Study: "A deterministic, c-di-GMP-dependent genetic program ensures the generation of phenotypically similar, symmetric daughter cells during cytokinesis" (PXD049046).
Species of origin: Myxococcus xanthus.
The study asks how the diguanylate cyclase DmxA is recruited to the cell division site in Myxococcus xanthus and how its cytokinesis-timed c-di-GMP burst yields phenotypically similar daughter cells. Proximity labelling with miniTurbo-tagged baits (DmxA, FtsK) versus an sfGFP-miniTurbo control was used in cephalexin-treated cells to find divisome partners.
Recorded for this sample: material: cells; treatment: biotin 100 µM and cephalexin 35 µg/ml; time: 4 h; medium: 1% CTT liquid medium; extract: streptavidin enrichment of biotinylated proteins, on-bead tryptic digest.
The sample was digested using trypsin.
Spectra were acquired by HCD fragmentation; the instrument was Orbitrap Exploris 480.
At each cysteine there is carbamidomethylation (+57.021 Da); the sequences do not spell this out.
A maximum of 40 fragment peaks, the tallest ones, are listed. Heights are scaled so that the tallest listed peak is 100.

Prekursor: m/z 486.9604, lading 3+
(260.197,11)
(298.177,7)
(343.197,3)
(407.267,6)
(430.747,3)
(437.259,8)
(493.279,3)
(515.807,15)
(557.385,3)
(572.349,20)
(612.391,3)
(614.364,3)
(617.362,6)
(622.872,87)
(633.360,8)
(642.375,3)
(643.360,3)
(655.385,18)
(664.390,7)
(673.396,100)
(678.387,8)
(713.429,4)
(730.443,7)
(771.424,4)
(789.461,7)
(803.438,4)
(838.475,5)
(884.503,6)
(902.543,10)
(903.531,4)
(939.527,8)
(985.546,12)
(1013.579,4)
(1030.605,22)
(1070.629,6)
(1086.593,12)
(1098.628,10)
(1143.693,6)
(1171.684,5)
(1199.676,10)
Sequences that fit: {"ITTIQIRPEFIK": "99%"}
Modified residues: none
Matched intensity: 70%
Bonds covered: 9 of 11
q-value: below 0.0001
Source protein: Polyribonucleotide nucleotidyltransferase (pnp, Q1DAM1)
Residues: 555-566
Species: Myxococcus xanthus
Measured neutral mass: 1457.859 Da
Marked peaks:
* 260.197 = y2+
* 298.177 = b3-H2O+
* 343.197 = int(TIQ)
* 407.267 = y3+
* 515.807 = y8++
* 572.349 = y9++
* 614.364 = y10-NH3++
* 622.872 = y10++
* 633.360 = y5+
* 664.390 = y11-H2O++
* 673.396 = y11++
* 789.461 = y6+
* 902.543 = y7+
* 1013.579 = y8-NH3+
* 1030.605 = y8+
* 1143.693 = y9+
* 1171.684 = a10+
* 1199.676 = b10+